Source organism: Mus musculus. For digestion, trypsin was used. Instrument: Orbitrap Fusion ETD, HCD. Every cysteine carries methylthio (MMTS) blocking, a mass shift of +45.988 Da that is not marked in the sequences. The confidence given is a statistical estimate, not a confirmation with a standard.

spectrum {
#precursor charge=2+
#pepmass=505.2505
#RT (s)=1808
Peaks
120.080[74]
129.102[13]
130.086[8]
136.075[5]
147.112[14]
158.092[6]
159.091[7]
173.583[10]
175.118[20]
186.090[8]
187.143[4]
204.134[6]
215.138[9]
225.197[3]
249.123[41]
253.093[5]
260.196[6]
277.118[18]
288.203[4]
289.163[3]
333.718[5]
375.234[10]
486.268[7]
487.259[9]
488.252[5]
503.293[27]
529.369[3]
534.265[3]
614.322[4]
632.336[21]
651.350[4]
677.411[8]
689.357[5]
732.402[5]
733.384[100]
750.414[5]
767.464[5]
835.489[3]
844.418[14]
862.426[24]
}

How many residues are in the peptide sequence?
Peptide length = 8 residues.

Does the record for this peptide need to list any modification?
No, none to report.

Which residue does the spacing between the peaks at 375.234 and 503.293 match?
That is a gap of 128.059, so it matches glutamine (Q) (residue mass 128.059).

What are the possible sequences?
#1 FETEQSLR (99%)

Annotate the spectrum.
120.080 [imm(F)], 158.092 [y1-NH3+], 175.118 [y1+], 249.123 [a2+], 277.118 [b2+], 288.203 [y2+], 375.234 [y3+], 486.268 [y4-NH3+], 503.293 [y4+], 614.322 [y5-H2O+], 632.336 [y5+], 733.384 [y6+], 844.418 [y7-H2O+], 862.426 [y7+]

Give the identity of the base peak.
The identity of the m/z 733.384 peak is y6+: the last 6 residues (TEQSLR), charge 1+.

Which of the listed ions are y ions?
y1, y2, y3, y4, y5, y6 and y7.